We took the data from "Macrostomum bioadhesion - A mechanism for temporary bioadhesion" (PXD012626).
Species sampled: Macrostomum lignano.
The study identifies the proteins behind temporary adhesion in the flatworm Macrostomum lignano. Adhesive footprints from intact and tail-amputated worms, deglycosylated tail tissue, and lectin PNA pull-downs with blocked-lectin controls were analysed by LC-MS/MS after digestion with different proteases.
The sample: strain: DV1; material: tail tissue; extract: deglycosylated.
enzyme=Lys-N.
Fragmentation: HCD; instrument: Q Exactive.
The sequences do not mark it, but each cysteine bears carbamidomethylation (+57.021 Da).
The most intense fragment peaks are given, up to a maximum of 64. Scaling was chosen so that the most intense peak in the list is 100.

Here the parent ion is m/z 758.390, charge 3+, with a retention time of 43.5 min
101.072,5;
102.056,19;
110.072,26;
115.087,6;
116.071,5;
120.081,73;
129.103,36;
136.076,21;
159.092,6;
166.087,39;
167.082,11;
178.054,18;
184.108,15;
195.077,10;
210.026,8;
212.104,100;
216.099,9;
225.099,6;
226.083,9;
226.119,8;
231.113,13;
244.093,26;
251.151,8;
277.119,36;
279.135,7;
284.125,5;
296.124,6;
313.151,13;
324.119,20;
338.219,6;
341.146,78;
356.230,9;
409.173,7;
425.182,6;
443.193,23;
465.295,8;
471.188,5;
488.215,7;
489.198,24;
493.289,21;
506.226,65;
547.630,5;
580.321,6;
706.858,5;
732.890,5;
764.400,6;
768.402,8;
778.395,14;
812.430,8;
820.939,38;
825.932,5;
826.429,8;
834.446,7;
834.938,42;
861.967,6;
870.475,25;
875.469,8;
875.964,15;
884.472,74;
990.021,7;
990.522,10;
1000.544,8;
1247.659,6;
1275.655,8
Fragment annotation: 212.104 [int PN]; 341.146 [int PNE]; 884.472 [b15(2+)]; 120.081 [imm. F]; 506.226 [y4]; 834.938 [b14(2+)]; 166.087 [y1]; 277.119 [y2-18]; 244.093 [int NE]; 110.072 [imm. H]; 489.198 [y4-17]; 493.289 [b4]; 102.056 [imm. E]; 184.108 [int PN-28]; 875.964 [b15-17(2+)]; 778.395 [b13(2+)]; 990.522 [b17(2+) M+1]; 226.083 [int NE-18]; 356.230 [b3]; 216.099 [int NE-28]; 226.119 [b2-17]; 826.429 [b14-17(2+)]; 251.151 [int LH]; 875.469 [b15-18(2+)]; 465.295 [a4]; 768.402 [b7]; 488.215 [y4-18]; 409.173 [y3]; 990.021 [b17(2+)]; 338.219 [b3-18]; 580.321 [b5]; 225.099 [int HS]; 825.932 [b14-18(2+)]
Matches:
* KNLHSTSPNFIRCIVPNEF, probability 99%
Matched intensity: 69%
Precursor neutral mass: 2272.148 Da